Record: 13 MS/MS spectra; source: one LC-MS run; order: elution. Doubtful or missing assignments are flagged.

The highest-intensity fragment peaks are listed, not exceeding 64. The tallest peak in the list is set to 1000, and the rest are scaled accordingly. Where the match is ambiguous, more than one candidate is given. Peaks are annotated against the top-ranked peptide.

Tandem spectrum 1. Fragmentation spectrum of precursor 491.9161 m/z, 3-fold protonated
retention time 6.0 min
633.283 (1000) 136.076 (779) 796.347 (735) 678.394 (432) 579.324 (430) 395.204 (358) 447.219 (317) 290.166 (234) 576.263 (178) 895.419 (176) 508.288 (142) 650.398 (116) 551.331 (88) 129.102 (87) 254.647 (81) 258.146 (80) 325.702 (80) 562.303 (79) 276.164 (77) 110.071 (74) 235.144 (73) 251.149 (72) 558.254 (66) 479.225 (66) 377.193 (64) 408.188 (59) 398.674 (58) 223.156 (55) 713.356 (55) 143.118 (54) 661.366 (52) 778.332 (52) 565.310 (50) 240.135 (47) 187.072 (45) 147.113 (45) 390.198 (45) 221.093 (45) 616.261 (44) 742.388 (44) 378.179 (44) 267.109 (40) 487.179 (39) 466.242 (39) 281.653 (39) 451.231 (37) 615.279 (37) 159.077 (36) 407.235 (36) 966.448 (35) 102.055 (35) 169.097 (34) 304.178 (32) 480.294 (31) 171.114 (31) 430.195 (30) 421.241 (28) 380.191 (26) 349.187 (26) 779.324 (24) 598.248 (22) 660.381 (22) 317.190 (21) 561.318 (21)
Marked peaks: 147.113 = y1 +K, 390.198 = y3 +NE, 447.219 = y4 +G, 576.263 = y5 +E, 633.283 = y6 +G, 796.347 = y7 +Y, 398.674 = y7^2+, 895.419 = y8 +V, 966.448 = y9 +A, 258.146 = b2 +KE, 395.204 = b3 +H, 508.288 = b4 +I, 254.647 = b4^2+, 579.324 = b5 +A, 290.166 = b5^2+, 678.394 = b6 +V, 129.102 = y1-H2O, 430.195 = y4-NH3, 558.254 = y5-H2O, 615.279 = y6-H2O, 616.261 = y6-NH3, 778.332 = y7-H2O, 779.324 = y7-NH3, 240.135 = b2-H2O, 377.193 = b3-H2O, 378.179 = b3-NH3, 561.318 = b5-H2O, 562.303 = b5-NH3, 281.653 = b5-NH3^2+, 660.381 = b6-H2O, 661.366 = b6-NH3, 480.294 = a4, 551.331 = a5, 650.398 = a6, 143.118 = int AV-CO, 159.077 = int GE-CO, 171.114 = int AV, 187.072 = int GE, 221.093 = int YG, 223.156 = int HI-CO, 251.149 = int HI, 267.109 = int EH, 380.191 = int EHI, 451.231 = int EHIA, 102.055 = immonium E, 110.071 = immonium H, 136.076 = immonium Y
Ranked matches: {"KEHIAVYGEGNEK": "99%"}
Modified residues: none
Monoisotopic mass: 1472.7260 Da
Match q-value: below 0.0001
Species: Sordaria macrospora
Specificity: one end was not made by the enzyme

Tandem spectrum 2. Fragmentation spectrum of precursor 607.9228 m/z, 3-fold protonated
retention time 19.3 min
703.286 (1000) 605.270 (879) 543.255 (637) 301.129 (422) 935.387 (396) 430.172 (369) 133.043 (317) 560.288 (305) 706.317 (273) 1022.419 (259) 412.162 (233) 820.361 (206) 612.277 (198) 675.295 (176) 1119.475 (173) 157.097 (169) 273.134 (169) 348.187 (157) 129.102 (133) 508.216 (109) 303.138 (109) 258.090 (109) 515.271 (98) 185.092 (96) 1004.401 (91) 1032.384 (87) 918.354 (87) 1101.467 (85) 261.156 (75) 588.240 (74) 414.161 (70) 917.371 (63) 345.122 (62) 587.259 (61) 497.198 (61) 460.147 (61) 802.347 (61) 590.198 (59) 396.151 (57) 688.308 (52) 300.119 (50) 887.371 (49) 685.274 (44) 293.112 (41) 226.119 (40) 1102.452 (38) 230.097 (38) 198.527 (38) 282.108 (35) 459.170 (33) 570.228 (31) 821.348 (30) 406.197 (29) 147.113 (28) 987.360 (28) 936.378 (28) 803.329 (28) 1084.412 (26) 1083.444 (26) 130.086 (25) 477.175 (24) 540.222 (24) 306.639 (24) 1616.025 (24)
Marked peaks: 147.113 = y1 +K, 261.156 = y2 +N, 348.187 = y3 +S, 508.216 = y4 +C[+57.0215], 605.270 = y5 +P, 303.138 = y5^2+, 706.317 = y6 +T, 820.361 = y7 +N, 935.387 = y8 +N[+0.9840], 1022.419 = y9 +S, 1119.475 = y10 +P, 301.129 = b2 +HY, 430.172 = b3 +E, 543.255 = b4 +L, 703.286 = b5 +C[+57.0215], 887.371 = b7 +PS, 129.102 = y1-H2O, 130.086 = y1-NH3, 587.259 = y5-H2O, 588.240 = y5-NH3, 688.308 = y6-H2O, 802.347 = y7-H2O, 803.329 = y7-NH3, 917.371 = y8-H2O, 918.354 = y8-NH3, 1004.401 = y9-H2O, 1101.467 = y10-H2O, 1102.452 = y10-NH3, 412.162 = b3-H2O, 685.274 = b5-H2O, 273.134 = a2, 675.295 = a5, 157.097 = int PS-CO, 185.092 = int PS, 230.097 = int C[+57.0215]P-CO, 258.090 = int C[+57.0215]P, 282.108 = int PSN[+0.9840]-H2O, 293.112 = int YE, 300.119 = int PSN[+0.9840], 345.122 = int C[+57.0215]PS, 406.197 = int YEL, 414.161 = int PSN[+0.9840]N, 460.147 = int C[+57.0215]PSN[+0.9840], 133.043 = immonium C(cam)
Ranked matches: {"HYELC[+57.0215]PSN[+0.9840]NTPC[+57.0215]SNK": "95%"}
Modified residues: carbamidomethylation on C5, deamidation on N8 and carbamidomethylation on C12
Monoisotopic mass: 1820.7458 Da
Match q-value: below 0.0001
Species: Sordaria macrospora

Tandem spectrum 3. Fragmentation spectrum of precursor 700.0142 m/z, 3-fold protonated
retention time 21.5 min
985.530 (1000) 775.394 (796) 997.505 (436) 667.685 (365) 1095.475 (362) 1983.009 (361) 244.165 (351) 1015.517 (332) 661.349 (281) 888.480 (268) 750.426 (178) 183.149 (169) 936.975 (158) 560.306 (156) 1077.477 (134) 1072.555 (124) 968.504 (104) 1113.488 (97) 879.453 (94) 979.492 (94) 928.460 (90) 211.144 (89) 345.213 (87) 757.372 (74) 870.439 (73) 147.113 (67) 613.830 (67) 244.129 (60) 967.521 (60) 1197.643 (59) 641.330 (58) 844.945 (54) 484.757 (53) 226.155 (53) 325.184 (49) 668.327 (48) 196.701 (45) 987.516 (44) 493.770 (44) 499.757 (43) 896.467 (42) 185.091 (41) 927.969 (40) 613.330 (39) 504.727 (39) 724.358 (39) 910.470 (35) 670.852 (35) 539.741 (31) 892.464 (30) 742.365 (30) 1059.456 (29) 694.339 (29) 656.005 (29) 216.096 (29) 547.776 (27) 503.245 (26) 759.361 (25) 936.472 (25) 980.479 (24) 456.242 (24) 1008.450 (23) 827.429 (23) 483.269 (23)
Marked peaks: 147.113 = y1 +K, 244.165 = y2 +P, 345.213 = y3 +T, 560.306 = y5 +SQ, 661.349 = y6 +T, 775.394 = y7 +N, 888.480 = y8 +L, 985.530 = y9 +P, 1072.555 = y10 +S, 244.129 = b2 +KD, 1113.488 = b10, 226.155 = y2-H2O, 456.242 = y4-NH3, 967.521 = y9-H2O, 968.504 = y9-NH3, 484.757 = y9-NH3^2+, 936.472 = y18-H3PO4^2+, 827.429 = b8-H3PO4, 1008.450 = b9-H2O, 504.727 = b9-H2O^2+, 1015.517 = b10-H3PO4, 1095.475 = b10-H2O, 613.330 = b12-H3PO4^2+, 694.339 = precursor-NH3^3+, 183.149 = int PL-CO, 185.091 = int SP, 211.144 = int PL, 216.096 = int NT, 325.184 = int PLN
Ranked matches: {"KDSLRGS[+79.9663]TTSPLNTSQTPK": "50%", "KDS[+79.9663]LRGSTTSPLNTSQTPK": "30%", "KDSLRGST[+79.9663]TSPLNTSQTPK": "10%"}
The site of the modification is ambiguous.
Species: Sordaria macrospora

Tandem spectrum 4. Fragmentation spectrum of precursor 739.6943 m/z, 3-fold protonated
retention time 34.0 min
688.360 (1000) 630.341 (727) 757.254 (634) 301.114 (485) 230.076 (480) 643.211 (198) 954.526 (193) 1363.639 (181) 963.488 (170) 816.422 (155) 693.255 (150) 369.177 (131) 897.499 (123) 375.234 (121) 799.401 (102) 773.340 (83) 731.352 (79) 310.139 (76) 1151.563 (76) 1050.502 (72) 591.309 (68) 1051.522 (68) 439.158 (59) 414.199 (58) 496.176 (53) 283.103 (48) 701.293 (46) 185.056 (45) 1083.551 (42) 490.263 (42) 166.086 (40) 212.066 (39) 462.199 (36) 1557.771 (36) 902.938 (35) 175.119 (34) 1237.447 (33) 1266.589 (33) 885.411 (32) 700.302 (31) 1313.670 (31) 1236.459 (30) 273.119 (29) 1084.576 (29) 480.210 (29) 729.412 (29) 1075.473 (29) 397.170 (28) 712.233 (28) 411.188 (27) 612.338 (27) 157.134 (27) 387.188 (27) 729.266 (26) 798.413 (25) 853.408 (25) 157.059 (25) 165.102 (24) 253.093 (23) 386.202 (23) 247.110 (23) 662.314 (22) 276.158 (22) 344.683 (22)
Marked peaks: 276.158 = y2 +EK, 630.341 = y5 +PKE, 729.412 = y6 +V, 897.499 = y8 +PA, 954.526 = y9 +G, 1083.551 = y10 +E, 1557.771 = y15, 230.076 = b2 +NN[+0.9840], 301.114 = b3 +A, 414.199 = b4 +I, 387.188 = y3-H2O, 612.338 = y5-H2O, 212.066 = b2-H2O, 283.103 = b3-H2O, 397.170 = b4-NH3, 273.119 = a3, 386.202 = a4
Ranked matches: {"NN[+0.9840]AIVM[+15.9949]SSATQEGPAVPKEEK": "50%", "N[+0.9840]NAIVM[+15.9949]SSATQEGPAVPKEEK": "50%"}
The site of the modification is ambiguous.
Species: Sordaria macrospora

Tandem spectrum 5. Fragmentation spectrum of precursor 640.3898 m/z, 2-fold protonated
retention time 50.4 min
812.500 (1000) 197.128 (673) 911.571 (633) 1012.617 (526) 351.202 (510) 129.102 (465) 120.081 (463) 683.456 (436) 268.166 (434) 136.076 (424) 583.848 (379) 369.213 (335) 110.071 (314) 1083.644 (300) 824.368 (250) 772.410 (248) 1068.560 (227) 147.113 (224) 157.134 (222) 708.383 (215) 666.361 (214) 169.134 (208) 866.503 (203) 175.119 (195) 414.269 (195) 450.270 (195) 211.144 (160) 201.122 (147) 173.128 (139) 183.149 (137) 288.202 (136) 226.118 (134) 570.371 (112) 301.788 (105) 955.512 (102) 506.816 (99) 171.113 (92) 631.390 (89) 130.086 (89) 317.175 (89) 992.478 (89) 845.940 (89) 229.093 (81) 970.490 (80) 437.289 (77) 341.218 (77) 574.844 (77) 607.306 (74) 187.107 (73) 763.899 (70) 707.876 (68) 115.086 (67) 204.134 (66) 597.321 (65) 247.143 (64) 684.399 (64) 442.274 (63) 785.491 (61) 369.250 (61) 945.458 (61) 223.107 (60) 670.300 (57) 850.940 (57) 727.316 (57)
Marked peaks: 147.113 = y1 +K, 204.134 = y2 +G, 414.269 = y4 +PL, 570.371 = y5 +R, 683.456 = y6 +L, 812.500 = y7 +E, 911.571 = y8 +V, 1012.617 = y9 +T, 506.816 = y9^2+, 1083.644 = y10 +A, 197.128 = b2 +[+26.0157]-LG, 268.166 = b3 +A, 369.213 = b4 +T, 597.321 = b6 +VE, 866.503 = b8 +LR, 129.102 = y1-H2O, 130.086 = y1-NH3, 187.107 = y2-NH3, 351.202 = b4-H2O, 450.270 = b5-H2O, 169.134 = a2, 341.218 = a4, 631.390 = precursor-H2O^2+, 171.113 = int LG, 173.128 = int TV-CO, 183.149 = int PL-CO, 201.122 = int TV, 211.144 = int PL
Ranked matches: {"[+26.0157]-LGATVELRPLGK": "65%"}

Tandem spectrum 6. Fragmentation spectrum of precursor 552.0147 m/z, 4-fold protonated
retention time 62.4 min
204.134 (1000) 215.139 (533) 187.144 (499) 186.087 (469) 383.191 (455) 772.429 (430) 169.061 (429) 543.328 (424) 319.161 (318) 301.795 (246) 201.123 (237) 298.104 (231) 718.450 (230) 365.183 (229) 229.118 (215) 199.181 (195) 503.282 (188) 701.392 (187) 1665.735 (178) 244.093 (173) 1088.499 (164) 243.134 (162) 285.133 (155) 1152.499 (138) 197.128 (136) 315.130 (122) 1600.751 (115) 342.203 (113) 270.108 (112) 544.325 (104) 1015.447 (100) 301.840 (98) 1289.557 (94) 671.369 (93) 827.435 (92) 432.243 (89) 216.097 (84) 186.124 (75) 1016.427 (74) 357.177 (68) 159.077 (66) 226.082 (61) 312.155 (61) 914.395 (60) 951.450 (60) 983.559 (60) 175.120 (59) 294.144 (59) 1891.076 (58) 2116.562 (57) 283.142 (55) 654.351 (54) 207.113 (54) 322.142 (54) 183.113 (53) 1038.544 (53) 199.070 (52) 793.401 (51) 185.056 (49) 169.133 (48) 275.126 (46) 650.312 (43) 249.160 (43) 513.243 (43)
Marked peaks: 204.134 = y2 +GK, 319.161 = y3 +D, 432.243 = y4 +L, 503.282 = y5 +A, 650.312 = y6 +M[+15.9949], 914.395 = y8 +M[+31.9898]T, 1015.447 = y9 +T, 1152.499 = y10 +H, 1289.557 = y11 +H, 186.087 = b2 +AN, 315.130 = b3 +E, 186.124 = y2-H2O, 951.450 = y9-CH4SO, 1088.499 = y10-CH4SO, 1600.751 = y14-CH4SO, 169.061 = b2-NH3, 298.104 = b3-NH3, 342.203 = int LLD, 357.177 = int NEL, 513.243 = int DIFH
Ranked matches: {"ANELLDIFHHTM[+31.9898]TM[+15.9949]ALDGK": "85%"}
Modified residues: dioxidation on M12 and oxidation on M14
Monoisotopic mass: 2204.0242 Da
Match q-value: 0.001
Species: Sordaria macrospora

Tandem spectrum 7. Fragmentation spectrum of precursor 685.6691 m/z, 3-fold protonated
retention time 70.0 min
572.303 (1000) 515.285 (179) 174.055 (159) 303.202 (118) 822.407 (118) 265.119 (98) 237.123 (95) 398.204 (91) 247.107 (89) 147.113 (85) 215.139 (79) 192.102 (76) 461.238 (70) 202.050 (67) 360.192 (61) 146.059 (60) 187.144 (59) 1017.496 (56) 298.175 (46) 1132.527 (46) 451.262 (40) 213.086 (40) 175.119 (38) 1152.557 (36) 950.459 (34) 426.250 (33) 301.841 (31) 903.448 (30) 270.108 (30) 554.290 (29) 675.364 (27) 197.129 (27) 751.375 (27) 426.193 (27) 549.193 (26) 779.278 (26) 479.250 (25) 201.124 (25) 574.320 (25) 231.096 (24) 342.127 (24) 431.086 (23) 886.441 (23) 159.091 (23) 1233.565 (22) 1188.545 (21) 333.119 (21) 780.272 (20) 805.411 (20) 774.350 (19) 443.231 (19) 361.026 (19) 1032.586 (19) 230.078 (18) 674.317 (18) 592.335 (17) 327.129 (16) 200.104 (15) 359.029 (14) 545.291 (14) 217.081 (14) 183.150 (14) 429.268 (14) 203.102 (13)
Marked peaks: 147.113 = y1 +K, 303.202 = y3 +GV, 515.285 = y5 +PD, 572.303 = y6 +G, 903.448 = y8 +W[+31.9898]I, 1017.496 = y9 +N, 1132.527 = y10 +D, 1233.565 = y11 +T, 265.119 = b2 +YT, 479.250 = b4 +LT, 592.335 = b5 +L, 1152.557 = b10, 554.290 = y6-H2O, 886.441 = y8-NH3, 443.231 = y8-H2O^2+, 247.107 = b2-H2O, 360.192 = b3-H2O, 461.238 = b4-H2O, 574.320 = b5-H2O, 675.364 = b6-H2O, 237.123 = a2, 187.144 = int TL-CO, 197.129 = int TL-H2O, 203.102 = int TE-CO, 213.086 = int PD, 215.139 = int TL, 217.081 = int TD, 230.078 = int DN, 231.096 = int TE, 270.108 = int GPD, 327.129 = int GPDG, 333.119 = int NW[+31.9898], 429.268 = int TLTL, 549.193 = int TDNW[+31.9898], 159.091 = immonium W
Ranked matches: {"YTLTLTETDNW[+31.9898]IGPDGVK": "90%"}
Modified residues: dioxidation on W11
Monoisotopic mass: 2053.9844 Da
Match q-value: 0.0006
Species: Sordaria macrospora

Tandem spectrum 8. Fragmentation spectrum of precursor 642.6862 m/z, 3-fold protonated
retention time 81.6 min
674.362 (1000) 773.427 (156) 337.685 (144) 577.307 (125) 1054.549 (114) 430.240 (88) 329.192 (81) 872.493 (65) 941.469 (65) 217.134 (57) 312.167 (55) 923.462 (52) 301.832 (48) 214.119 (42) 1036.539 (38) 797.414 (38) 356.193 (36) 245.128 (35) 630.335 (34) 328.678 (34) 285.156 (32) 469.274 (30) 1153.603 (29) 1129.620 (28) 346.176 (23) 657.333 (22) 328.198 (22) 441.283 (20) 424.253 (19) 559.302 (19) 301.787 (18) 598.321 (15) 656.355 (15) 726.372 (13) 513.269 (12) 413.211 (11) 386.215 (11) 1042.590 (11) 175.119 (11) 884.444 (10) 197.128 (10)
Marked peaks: 175.119 = y1 +R, 329.192 = y3 +PG, 430.240 = y4 +T, 577.307 = y5 +F, 674.362 = y6 +P, 337.685 = y6^2+, 773.427 = y7 +V, 872.493 = y8 +V, 1042.590 = y10 +GL, 1129.620 = y11 +S, 214.119 = b3 +GGV, 285.156 = b4 +A, 356.193 = b5 +A, 469.274 = b6 +L, 598.321 = b7 +E, 726.372 = b8 +Q, 797.414 = b9 +A, 884.444 = b10 +S, 941.469 = b11 +G, 1054.549 = b12 +L, 1153.603 = b13 +V, 312.167 = y3-NH3, 413.211 = y4-NH3, 559.302 = y5-H2O, 656.355 = y6-H2O, 657.333 = y6-NH3, 328.678 = y6-H2O^2+, 923.462 = b11-H2O, 1036.539 = b12-H2O, 328.198 = a5, 441.283 = a6, 197.128 = int VP, 217.134 = int PF-CO, 245.128 = int PF, 346.176 = int PFT
Ranked matches: {"GGVAALEQASGLVVPFTPGR": "99%"}
Modified residues: none
Monoisotopic mass: 1925.0371 Da
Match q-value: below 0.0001
Species: Sordaria macrospora
Specificity: one end was not made by the enzyme

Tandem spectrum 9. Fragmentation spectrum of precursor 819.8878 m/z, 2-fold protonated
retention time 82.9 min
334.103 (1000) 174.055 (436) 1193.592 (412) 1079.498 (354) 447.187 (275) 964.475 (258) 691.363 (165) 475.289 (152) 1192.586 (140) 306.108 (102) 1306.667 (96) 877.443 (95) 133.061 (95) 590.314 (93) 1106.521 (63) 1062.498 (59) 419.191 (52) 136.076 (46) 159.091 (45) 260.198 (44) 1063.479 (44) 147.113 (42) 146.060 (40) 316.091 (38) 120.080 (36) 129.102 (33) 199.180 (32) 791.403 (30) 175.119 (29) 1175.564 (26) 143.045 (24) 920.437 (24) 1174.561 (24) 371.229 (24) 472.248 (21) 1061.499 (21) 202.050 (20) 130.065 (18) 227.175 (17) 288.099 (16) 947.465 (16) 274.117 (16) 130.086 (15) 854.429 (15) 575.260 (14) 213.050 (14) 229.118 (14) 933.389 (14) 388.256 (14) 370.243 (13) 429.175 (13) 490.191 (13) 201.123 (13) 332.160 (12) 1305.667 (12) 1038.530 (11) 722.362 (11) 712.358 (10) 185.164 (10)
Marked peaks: 147.113 = y1 +K, 260.198 = y2 +L, 388.256 = y3 +Q, 475.289 = y4 +S, 590.314 = y5 +D, 691.363 = y6 +T, 877.443 = y7 +W, 964.475 = y8 +S, 1079.498 = y9 +D, 1192.586 = y10 +L, 1305.667 = y11 +I, 334.103 = b2 +DW[+31.9898], 447.187 = b3 +I, 129.102 = y1-H2O, 130.086 = y1-NH3, 370.243 = y3-H2O, 371.229 = y3-NH3, 1061.499 = y9-H2O, 1175.564 = y10-NH3, 316.091 = b2-H2O, 429.175 = b3-H2O, 306.108 = a2, 419.191 = a3, 199.180 = int IL-CO, 201.123 = int LD-CO, 227.175 = int IL, 229.118 = int LD, 274.117 = int SW, 332.160 = int W[+31.9898]I, 490.191 = int DSWT, 159.091 = immonium W
Ranked matches: {"DW[+31.9898]ILDSWTDSQLK": "90%"}
Modified residues: dioxidation on W2
Monoisotopic mass: 1637.7573 Da
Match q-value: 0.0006
Species: Sordaria macrospora

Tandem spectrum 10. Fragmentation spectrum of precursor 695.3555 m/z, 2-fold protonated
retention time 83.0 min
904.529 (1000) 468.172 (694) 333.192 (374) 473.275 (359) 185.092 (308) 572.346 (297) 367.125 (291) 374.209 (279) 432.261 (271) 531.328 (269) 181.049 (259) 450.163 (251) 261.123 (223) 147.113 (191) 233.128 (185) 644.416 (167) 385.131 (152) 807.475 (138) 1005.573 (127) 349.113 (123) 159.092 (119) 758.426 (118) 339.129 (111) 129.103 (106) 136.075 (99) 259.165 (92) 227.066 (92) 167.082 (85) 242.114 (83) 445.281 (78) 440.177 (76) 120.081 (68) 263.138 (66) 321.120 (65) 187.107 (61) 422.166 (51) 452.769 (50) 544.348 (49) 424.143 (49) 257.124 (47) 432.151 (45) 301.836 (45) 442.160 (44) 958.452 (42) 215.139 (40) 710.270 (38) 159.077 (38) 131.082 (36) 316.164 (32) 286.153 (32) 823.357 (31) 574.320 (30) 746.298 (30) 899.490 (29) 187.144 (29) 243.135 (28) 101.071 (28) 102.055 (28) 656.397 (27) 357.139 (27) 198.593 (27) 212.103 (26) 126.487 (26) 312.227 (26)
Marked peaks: 147.113 = y1 +K, 333.192 = y2 +W, 432.261 = y3 +V, 531.328 = y4 +V, 644.416 = y5 +I, 807.475 = y6 +Y, 904.529 = y7 +P, 452.769 = y7^2+, 1005.573 = y8 +T, 227.066 = b2 +[-18.0106]-ED, 385.131 = b4 +GT, 746.298 = b7 +TPY, 958.452 = b9 +IV, 129.103 = y1-H2O, 316.164 = y2-NH3, 367.125 = b4-H2O, 468.172 = b5-H2O, 357.139 = a4, 131.082 = int GT-CO, 159.077 = int GT, 233.128 = int PY-CO, 261.123 = int PY, 286.153 = int VW, 312.227 = int IVV, 374.209 = int PYI, 473.275 = int PYIV, 572.346 = int PYIVV, 758.426 = int PYIVVW, 102.055 = immonium E, 136.075 = immonium Y, 159.092 = immonium W
Ranked matches: {"[-18.0106]-EDGTTPYIVVWK": "75%"}

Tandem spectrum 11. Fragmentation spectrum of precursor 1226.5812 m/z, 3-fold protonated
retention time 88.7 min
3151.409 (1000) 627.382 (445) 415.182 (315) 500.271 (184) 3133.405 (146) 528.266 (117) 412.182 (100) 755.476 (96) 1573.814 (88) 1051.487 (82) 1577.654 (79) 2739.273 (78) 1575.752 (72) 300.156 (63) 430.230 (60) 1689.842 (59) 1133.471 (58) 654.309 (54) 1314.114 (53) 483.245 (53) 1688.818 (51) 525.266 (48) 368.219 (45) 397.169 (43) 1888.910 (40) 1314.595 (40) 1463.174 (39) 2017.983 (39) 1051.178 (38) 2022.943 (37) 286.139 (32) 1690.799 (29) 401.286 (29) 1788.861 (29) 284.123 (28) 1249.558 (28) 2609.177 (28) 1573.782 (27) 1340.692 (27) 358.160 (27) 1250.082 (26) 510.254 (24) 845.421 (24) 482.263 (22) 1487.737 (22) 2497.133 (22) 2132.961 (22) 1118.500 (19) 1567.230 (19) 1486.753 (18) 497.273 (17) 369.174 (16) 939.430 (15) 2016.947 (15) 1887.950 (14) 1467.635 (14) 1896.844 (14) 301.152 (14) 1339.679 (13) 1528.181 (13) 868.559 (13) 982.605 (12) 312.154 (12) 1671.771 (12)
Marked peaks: 401.286 = y3 +LLR, 627.382 = y5 +PE, 755.476 = y6 +K, 868.559 = y7 +L, 982.605 = y8 +N, 1339.679 = y11 +D[-18.0106]EM, 1486.753 = y12 +F, 1573.814 = y13 +S, 1688.818 = y14 +D, 1888.910 = y16 +TV, 2017.983 = y17 +E, 2497.133 = y21, 2739.273 = y23 +IE, 1575.752 = y27^2+, 300.156 = b3 +GLE, 415.182 = b4 +D, 528.266 = b5 +I, 939.430 = b9, 2609.177 = y22-NH3, 3133.405 = y27-NH3, 1567.230 = y27-NH3^2+, 397.169 = b4-H2O, 510.254 = b5-H2O, 500.271 = a5, 284.123 = int PEG, 358.160 = int LED, 412.182 = int PEGQ, 525.266 = int PEGQI, 654.309 = int PEGQIE
Ranked matches: {"GLEDIPEGQIESNYDETVDSFD[-18.0106]EMNLKPELLR": "75%", "GLEDIPEGQIESNYDETVDSFDE[-18.0106]MNLKPELLR": "10%"}
The site of the modification is ambiguous.

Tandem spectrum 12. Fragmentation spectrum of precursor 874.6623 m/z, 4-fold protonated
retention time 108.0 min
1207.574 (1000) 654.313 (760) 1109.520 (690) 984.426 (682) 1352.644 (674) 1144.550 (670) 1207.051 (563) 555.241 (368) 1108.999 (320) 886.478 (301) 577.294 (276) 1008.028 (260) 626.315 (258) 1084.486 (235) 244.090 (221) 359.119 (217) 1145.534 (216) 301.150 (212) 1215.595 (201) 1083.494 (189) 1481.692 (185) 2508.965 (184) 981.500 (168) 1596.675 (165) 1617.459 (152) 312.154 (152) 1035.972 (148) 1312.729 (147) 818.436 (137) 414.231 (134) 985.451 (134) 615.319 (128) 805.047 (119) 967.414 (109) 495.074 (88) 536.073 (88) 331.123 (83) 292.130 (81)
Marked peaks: 301.150 = y3 +N[-17.0265]GK, 414.231 = y4 +L, 577.294 = y5 +Y, 818.436 = y7 +LQ, 981.500 = y8 +Y, 1144.550 = y9 +Y, 1215.595 = y10 +A, 1352.644 = y11 +H, 1481.692 = y12 +E, 1108.999 = y18^2+, 1207.051 = y20^2+ +PV, 805.047 = y20^3+, 244.090 = b2 +DQ, 359.119 = b3 +D, 555.241 = b5 +PV, 654.313 = b6 +V, 984.426 = b10, 1083.494 = b11 +V, 967.414 = b10-NH3, 331.123 = a3, 626.315 = a6, 292.130 = int QY, 312.154 = int DPV
Ranked matches: {"DQDPVVGSGEVPVFGVDMWEHAYYLQYLN[-17.0265]GK": "70%"}

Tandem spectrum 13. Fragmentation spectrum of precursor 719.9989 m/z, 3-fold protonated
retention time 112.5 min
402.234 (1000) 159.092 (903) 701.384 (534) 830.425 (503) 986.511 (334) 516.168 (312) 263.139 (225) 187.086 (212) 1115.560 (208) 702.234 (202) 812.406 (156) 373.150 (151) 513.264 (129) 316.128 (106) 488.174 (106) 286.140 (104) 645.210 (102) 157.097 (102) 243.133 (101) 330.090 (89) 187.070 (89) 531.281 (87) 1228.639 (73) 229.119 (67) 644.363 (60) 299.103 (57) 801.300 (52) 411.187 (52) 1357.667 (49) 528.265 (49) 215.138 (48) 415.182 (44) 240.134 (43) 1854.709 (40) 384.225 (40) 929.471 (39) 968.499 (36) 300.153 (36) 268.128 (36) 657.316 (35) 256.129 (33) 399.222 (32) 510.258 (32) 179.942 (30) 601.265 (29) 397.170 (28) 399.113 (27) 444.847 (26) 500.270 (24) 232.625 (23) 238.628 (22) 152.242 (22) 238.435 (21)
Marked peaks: 402.234 = y4, 531.281 = y5 +E, 644.363 = y6 +L, 701.384 = y7 +G, 830.425 = y8 +E, 986.511 = y10 +GV, 1115.560 = y11 +E, 1228.639 = y12 +L, 330.090 = b2 +C[+39.9949]W, 516.168 = b3 +W, 645.210 = b4 +E, 702.234 = b5 +G, 801.300 = b6 +V, 384.225 = y4-H2O, 513.264 = y5-H2O, 812.406 = y8-H2O, 968.499 = y10-H2O, 488.174 = a3, 157.097 = int GV, 187.070 = int EG, 215.138 = int EL-CO, 229.119 = int VE, 243.133 = int EL, 256.129 = int PGT, 268.128 = int EGV-H2O, 286.140 = int EGV, 300.153 = int LEG, 316.128 = int WE, 373.150 = int WEG, 399.222 = int GVEL, 415.182 = int EGVE, 159.092 = immonium W
Ranked matches: {"C[+39.9949]WWEGVELEGVEGLEPGTK": "75%"}

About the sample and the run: In terms of species, the sample is from Sordaria macrospora. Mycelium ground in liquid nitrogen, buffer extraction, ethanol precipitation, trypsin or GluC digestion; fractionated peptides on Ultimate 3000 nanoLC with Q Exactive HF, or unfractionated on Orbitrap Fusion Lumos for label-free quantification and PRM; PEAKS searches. Sample details: strain: R19027 (wild type); genotype: wild type; genome: PRJNA391581; material: mycelium; time: 7 days; medium: BMM liquid medium; method: trypsin digestion, pH 8. Protein cleavage by trypsin.